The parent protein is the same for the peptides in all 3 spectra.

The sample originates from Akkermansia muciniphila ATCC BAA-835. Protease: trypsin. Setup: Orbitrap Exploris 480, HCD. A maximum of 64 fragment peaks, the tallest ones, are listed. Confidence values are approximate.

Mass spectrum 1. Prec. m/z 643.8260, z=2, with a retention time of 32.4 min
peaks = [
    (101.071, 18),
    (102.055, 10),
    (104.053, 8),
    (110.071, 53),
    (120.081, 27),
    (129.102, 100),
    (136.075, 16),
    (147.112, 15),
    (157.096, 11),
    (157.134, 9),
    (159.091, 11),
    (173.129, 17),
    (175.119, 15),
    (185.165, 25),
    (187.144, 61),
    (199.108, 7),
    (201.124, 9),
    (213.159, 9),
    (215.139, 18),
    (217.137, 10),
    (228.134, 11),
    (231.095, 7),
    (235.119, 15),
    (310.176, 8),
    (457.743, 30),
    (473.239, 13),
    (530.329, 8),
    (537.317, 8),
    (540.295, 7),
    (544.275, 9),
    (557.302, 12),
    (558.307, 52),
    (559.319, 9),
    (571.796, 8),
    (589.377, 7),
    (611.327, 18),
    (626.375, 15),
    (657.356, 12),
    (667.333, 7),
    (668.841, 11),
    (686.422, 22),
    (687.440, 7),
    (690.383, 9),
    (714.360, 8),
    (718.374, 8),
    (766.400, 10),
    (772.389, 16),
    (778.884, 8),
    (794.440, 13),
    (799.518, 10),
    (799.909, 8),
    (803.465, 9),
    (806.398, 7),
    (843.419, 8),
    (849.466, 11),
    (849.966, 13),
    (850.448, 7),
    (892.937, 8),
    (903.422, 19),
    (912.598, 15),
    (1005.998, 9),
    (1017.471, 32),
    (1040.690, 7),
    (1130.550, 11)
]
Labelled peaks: 147.112 is y1 +K; 310.176 is y2 +Y; 473.239 is y3 +Y; 544.275 is y4 +A; 657.356 is y5 +L; 772.389 is y6 +D; 903.422 is y7 +M; 1017.471 is y8 +N; 1130.550 is y9 +I; 157.096 is b2 +GV; 129.102 is a2; 104.053 is imm(M); 136.075 is imm(Y)
Sequences that fit:
* GVINMDLAYYK (0.99)

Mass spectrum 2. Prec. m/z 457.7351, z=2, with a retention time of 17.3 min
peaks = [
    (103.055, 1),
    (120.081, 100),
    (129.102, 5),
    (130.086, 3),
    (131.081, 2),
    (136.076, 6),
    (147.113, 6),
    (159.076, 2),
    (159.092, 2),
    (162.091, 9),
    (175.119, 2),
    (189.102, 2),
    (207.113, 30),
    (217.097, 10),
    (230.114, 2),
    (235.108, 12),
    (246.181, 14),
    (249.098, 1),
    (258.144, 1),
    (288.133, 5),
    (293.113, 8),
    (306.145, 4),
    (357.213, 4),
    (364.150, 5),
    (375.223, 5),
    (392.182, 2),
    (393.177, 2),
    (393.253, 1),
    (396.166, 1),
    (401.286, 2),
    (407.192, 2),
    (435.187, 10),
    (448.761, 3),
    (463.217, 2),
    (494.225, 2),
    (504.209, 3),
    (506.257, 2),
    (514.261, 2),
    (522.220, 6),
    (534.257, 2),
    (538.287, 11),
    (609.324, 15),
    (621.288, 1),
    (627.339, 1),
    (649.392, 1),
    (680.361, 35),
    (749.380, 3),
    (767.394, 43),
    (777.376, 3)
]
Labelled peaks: 147.113 is y1 +K; 246.181 is y2 +V; 375.223 is y3 +E; 538.287 is y4 +Y; 609.324 is y5 +A; 680.361 is y6 +A; 767.394 is y7 +S; 235.108 is b2 +FS; 306.145 is b3 +A; 129.102 is y1-H2O; 130.086 is y1-NH3; 357.213 is y3-H2O; 749.380 is y7-H2O; 217.097 is b2-H2O; 288.133 is b3-H2O; 207.113 is a2; 131.081 is int. SA-CO; 159.076 is int. SA; 230.114 is int. SAA; 293.113 is int. YE; 364.150 is int. AYE; 392.182 is int. YEV; 393.177 is int. SAAY; 435.187 is int. AAYE; 463.217 is int. AYEV; 120.081 is imm(F); 136.076 is imm(Y)
Sequences that fit:
* FSAAYEVK (0.99)

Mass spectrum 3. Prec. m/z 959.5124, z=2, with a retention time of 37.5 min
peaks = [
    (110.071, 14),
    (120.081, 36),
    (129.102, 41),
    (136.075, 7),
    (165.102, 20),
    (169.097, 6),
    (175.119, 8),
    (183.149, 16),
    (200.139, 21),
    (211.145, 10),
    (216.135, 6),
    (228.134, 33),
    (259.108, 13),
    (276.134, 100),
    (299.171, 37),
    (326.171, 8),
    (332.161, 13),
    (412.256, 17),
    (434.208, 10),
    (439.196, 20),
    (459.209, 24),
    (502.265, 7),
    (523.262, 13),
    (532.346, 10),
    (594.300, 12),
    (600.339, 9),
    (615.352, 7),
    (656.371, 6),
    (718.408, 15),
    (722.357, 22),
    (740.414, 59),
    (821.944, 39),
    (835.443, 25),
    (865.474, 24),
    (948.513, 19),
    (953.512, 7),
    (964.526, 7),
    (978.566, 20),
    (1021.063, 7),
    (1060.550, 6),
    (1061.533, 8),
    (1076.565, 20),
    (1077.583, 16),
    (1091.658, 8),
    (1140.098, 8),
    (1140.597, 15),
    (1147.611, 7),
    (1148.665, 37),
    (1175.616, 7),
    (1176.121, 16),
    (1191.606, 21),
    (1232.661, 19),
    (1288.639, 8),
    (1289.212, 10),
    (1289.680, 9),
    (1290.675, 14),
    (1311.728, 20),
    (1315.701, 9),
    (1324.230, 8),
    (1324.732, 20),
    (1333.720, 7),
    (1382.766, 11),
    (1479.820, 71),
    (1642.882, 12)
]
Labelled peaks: 532.346 is y5; 718.408 is y7 +AD; 865.474 is y8 +F; 978.566 is y9 +L; 1148.665 is y11 +GL; 1311.728 is y12 +Y; 656.371 is y12++; 1382.766 is y13 +A; 1479.820 is y14 +P; 740.414 is y14++; 1642.882 is y15 +Y; 821.944 is y15++; 276.134 is b2 +FQ; 439.196 is b3 +Y; 129.102 is y1-H2O; 259.108 is b2-NH3; 169.097 is int. PA; 200.139 is int. KA; 332.161 is int. YPA; 502.265 is int. PAYGL; 615.352 is int. PAYGLL; 120.081 is imm(F); 136.075 is imm(Y)
Sequences that fit:
* FQYPAYGLLFADKASVK (0.99)
Likely also present: NLAIIAHVDHGKTTLVDQLLQAGGAYR, 3+, precursor 958.86. Ions: 175.119 is y1; 228.134 is b2; 299.171 is b3; 412.256 is b4; 523.262 is y5; 594.300 is y6; 722.357 is y7; 835.443 is y8; 1191.606 is y11; 1290.675 is y12

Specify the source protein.
Uncharacterized protein (Amuc_0513, B2UNY1).

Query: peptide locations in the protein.
FQYPAYGLLFADKASVK (355-371), GVINMDLAYYK (372-382), FSAAYEVK (571-578).

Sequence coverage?
The protein has 733 residues and they cover 36 of them (5%).